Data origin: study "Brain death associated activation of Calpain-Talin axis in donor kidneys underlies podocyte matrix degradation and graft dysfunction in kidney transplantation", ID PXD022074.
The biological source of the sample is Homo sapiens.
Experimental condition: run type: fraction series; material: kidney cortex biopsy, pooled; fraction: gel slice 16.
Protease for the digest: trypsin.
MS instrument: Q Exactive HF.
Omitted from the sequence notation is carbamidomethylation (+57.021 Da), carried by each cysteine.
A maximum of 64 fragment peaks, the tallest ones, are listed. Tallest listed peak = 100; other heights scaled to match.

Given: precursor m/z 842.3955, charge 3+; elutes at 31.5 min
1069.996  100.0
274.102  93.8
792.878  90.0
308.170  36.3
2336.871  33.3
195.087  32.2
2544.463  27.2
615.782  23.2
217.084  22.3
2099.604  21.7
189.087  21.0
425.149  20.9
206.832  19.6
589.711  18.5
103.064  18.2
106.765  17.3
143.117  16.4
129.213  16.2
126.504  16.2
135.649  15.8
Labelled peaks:
615.782 y11++
792.878 y15++
1069.996 y20++
217.084 b2 +SE
274.102 b3 +G
189.087 a2
What it could be: {"SEGLSMAQHPGLSSGPEKERQNEG": 0.60}
Measured neutral mass: 2524.165 Da